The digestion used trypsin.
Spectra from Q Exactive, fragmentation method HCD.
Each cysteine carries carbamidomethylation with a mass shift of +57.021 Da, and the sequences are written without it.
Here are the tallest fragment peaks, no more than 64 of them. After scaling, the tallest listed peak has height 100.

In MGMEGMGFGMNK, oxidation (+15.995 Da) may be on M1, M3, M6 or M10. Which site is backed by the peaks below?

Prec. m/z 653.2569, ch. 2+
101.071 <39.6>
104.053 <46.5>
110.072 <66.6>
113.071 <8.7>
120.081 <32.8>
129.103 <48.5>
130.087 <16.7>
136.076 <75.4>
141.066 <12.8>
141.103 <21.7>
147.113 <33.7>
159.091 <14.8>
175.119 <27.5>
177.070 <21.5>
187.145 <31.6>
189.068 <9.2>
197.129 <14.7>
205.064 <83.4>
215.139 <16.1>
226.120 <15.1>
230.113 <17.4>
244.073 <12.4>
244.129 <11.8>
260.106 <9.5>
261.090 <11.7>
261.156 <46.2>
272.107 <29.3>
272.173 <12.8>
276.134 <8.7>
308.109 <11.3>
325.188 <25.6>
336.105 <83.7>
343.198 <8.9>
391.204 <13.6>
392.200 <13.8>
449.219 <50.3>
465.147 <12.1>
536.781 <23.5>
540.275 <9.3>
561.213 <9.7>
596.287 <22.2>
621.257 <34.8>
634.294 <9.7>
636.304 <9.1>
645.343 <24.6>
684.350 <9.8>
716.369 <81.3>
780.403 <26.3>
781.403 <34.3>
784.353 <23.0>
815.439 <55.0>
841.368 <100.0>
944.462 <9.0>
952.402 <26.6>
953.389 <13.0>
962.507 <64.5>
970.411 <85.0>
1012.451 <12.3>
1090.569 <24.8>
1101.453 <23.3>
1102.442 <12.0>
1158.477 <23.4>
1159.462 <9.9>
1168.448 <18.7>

The modification resides on M1; written in full, M[Oxidation]GMEGMGFGMNK. For b2 at 205.064, y10 at 1101.453 and y11 at 1158.477, M1 gives a match and placement on M3 gives none. Take b3 at 336.105, y8 at 841.368 and y9 at 970.411: this evidence fits M1 and not M6. Agreement with b3 at 336.105, y8 at 841.368 and y9 at 970.411 is found for M1 but not for M10.

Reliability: 99%
Annotated peaks:
147.113: y1
261.156: y2
392.200: y3
449.219: y4
596.287: y5
784.353: y7
841.368: y8
970.411: y9
1101.453: y10
1158.477: y11
205.064: b2
336.105: b3
465.147: b4
129.103: y1-18
130.087: y1-17
244.129: y2-17
952.402: y9-18
953.389: y9-17
141.066: b2-64
272.107: b3-64
177.070: a2
308.109: a3
621.257: parent-64(2+)
189.068: internal GM
261.090: internal ME
104.053: Imm-M
120.081: Imm-F